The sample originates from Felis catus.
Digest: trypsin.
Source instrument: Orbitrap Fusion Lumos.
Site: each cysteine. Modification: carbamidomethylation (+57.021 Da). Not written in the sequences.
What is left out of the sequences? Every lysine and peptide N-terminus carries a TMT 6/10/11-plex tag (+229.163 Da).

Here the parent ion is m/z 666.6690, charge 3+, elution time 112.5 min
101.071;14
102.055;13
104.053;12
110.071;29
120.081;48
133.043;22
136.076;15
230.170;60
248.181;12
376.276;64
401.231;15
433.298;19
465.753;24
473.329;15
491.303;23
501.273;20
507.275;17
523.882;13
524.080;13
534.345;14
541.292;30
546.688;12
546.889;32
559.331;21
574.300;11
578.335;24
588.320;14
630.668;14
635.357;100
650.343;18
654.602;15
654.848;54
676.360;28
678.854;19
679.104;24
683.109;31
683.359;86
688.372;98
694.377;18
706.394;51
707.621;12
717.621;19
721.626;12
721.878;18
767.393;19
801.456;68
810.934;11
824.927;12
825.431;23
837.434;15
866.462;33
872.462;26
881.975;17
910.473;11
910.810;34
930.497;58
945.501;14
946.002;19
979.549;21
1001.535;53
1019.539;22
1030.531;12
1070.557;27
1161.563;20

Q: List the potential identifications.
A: TVEEIEACMAGSDK
Confidence: 0.99

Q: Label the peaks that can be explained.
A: 376.276 is y1, 491.303 is y2, 578.335 is y3, 635.357 is y4, 706.394 is y5, 837.434 is y6, 559.331 is b3, 688.372 is b4, 801.456 is b5, 930.497 is b6, 1001.535 is b7, 1161.563 is b8, 102.055 is immonium E, 104.053 is immonium M, 133.043 is immonium C(cam), 230.170 is intact tag

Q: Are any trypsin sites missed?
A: No site was missed.

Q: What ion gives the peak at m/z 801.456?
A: The peak at m/z 801.456 is assigned to b5, which represents the first 5 residues (TVEEI), charge 1+.

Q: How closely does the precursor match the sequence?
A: From the calculated m/z, 666.6690, an error of 0.0 ppm follows.

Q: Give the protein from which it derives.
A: Xaa-Pro dipeptidase (PEPD, A0ABI7X4S9), residues 523 to 536.